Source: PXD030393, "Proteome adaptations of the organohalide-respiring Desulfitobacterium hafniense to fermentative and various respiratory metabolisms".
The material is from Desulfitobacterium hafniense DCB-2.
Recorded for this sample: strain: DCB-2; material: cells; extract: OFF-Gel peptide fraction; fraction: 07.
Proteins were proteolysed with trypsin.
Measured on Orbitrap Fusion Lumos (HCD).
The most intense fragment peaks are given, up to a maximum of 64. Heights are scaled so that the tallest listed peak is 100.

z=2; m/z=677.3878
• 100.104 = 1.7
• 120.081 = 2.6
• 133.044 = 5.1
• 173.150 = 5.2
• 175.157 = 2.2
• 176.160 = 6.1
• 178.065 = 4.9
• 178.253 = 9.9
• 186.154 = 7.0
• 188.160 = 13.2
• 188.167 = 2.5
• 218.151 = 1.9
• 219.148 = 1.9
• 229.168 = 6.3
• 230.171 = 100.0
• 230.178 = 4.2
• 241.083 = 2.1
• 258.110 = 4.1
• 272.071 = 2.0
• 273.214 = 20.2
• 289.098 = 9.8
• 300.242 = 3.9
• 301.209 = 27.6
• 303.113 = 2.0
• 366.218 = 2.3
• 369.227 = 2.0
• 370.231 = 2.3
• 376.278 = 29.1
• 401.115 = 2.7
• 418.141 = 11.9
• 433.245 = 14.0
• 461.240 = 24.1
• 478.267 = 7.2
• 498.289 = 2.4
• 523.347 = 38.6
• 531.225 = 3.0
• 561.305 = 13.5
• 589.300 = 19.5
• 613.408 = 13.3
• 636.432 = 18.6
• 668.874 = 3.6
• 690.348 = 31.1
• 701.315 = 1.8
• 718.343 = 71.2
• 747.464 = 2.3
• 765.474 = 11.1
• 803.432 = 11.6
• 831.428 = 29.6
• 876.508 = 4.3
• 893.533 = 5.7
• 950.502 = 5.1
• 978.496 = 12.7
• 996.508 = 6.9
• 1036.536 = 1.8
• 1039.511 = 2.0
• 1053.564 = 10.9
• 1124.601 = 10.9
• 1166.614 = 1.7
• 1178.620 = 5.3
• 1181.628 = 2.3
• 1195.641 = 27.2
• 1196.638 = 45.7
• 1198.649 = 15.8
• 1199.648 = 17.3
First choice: [TMT6plex]-AC[Carbamidomethyl]QEIFK[TMT6plex]
Assignment confidence: very high, 99%
Mods: a TMT 6/10/11-plex tag on the N-terminus, carbamidomethylation on C2 and a TMT 6/10/11-plex tag on K7; Monoisotopic mass: 1352.7528 Da; Mass error: +6.1 ppm; Matched intensity: 69%; Bonds covered: 6 of 6; Neutral mass: 1352.761 Da; Termini: one end was not made by the enzyme; Order taken from the database: none
Explained peaks: {"376.278": "y1+", "523.347": "y2+", "636.432": "y3+", "765.474": "y4+", "893.533": "y5+", "1053.564": "y6+", "301.209": "b1+", "461.240": "b2+", "589.300": "b3+", "718.343": "b4+", "831.428": "b5+", "978.496": "b6+", "747.464": "y4-H2O+", "876.508": "y5-NH3+", "1036.536": "y6-NH3+", "701.315": "b4-NH3+", "273.214": "a1+", "433.245": "a2+", "561.305": "a3+", "690.348": "a4+", "803.432": "a5+", "950.502": "a6+", "668.874": "prec-NH3++", "258.110": "int. QE", "289.098": "int. C[Carbamidomethyl]Q", "418.141": "int. C[Carbamidomethyl]QE", "531.225": "int. C[Carbamidomethyl]QEI", "120.081": "F immonium", "133.044": "C(cam) immonium", "230.171": "whole tag"}